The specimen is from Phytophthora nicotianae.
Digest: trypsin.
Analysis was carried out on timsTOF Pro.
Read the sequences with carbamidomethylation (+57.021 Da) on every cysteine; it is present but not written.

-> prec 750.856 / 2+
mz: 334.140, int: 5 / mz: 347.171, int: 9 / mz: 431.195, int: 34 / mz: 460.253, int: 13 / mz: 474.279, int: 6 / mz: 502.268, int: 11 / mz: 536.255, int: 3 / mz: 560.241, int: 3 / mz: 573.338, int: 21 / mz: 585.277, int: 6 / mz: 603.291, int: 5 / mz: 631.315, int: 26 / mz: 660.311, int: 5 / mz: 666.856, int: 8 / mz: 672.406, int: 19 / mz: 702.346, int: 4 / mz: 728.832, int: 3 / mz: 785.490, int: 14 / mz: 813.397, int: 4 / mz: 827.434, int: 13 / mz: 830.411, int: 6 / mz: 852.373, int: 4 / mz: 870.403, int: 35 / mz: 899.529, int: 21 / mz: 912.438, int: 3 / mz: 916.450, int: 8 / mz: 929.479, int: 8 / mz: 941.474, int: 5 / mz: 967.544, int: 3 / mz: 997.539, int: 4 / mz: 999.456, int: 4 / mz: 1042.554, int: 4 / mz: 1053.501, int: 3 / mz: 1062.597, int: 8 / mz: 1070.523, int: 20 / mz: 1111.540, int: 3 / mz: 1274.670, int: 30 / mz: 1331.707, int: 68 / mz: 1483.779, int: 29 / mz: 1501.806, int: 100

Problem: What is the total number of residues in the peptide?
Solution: Peptide length = 13 residues.

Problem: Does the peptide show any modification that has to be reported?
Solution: Yes. What should be reported: oxidation on M3.

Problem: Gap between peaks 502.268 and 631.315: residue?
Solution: It works out to 129.047, which fits glutamate (E) (residue mass 129.043).

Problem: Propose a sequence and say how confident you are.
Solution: AIM(ox)GLEPVNEPWE (confidence 0.99)

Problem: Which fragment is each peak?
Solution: 870.403: y7 | 431.195: y3 | 631.315: b6 | 1070.523: b10 | 827.434: b8 | 502.268: b5 | 474.279: a5 | 334.140: y2 | 941.474: b9 | 999.456: y8 | 1053.501: b10-17 | 560.241: y4

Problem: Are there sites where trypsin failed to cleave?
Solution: Missed sites: 0.

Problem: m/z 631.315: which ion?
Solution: What appears at m/z 631.315 is b6, namely the first 6 residues (AIMGLE), charge 1+.